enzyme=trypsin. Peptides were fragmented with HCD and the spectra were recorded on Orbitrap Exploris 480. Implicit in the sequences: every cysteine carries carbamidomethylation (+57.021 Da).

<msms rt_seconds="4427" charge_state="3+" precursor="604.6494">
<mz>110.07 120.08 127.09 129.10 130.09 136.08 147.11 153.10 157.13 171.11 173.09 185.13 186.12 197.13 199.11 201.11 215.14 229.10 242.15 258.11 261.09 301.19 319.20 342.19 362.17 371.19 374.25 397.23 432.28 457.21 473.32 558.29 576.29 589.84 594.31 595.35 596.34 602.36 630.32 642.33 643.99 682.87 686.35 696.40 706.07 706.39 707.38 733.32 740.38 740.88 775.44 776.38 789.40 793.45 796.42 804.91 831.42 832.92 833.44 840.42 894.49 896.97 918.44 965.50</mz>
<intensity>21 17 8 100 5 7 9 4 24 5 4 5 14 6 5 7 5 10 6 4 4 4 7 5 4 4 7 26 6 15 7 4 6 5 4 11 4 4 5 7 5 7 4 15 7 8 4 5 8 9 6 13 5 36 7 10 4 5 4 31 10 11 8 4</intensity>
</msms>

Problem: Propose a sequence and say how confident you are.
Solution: GKPMLDFETPTYLTAK
Posterior probability: 99%

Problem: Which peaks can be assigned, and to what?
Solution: 120.08: immonium F | 129.10: y1-H2O | 130.09: y1-NH3 | 136.08: immonium Y | 147.11: y1 | 186.12: b2 | 301.19: y3-H2O | 319.20: y3 | 342.19: int. PML | 362.17: int. PTY | 397.23: y7++ | 432.28: y4 | 457.21: int. PMLD | 595.35: y5 | 642.33: b6 | 696.40: y6 | 775.44: y7-H2O | 789.40: b7 | 793.45: y7 | 804.91: y14-H2O++ | 894.49: y8 | 918.44: b8

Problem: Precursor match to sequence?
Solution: Calc. m/z 604.6465, error +4.9 ppm.

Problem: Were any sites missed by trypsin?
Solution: Count: 0.

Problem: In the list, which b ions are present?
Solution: b2, b6, b7 and b8.